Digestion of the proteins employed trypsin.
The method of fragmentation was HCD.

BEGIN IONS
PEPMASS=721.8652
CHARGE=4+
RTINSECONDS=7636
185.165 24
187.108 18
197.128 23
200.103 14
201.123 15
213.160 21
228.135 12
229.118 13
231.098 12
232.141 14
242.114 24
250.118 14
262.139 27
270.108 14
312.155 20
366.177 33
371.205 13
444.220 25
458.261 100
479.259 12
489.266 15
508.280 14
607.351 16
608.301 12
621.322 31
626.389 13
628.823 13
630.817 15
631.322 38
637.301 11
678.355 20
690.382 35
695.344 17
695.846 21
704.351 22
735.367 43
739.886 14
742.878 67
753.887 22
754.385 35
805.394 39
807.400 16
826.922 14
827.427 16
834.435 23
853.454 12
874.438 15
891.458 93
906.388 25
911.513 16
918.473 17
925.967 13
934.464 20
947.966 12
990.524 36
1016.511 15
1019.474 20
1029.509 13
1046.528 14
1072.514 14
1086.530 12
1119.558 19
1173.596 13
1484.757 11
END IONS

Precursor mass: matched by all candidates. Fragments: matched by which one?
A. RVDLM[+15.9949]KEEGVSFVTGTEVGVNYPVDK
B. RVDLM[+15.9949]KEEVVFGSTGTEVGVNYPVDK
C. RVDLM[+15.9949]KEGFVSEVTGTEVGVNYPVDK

A. How many b and y ions match? 16 for A, 13 for B and 13 for C.

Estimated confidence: 0.99
Fragment assignments: y4 458.261, y8 891.458, y6 735.367, b5 631.322, y9 990.524, b13(2+) 13C 754.385, y5 621.322, y2 262.139, int PV 197.128, y7 834.435, b12(2+) 704.351, b13(2+) 753.887, b12-NH3(2+) 695.846, y18(2+) 934.464, int PVD 312.155, y10 1119.558, int VS 187.108, b12-H2O(2+) 695.344, b11(2+) 630.817, int VT 201.123, y8-NH3 874.438, b10 1173.596, b3 371.205, int DL 229.118, y18-NH3(2+) 925.967, b17(2+) 947.966, int TE 231.098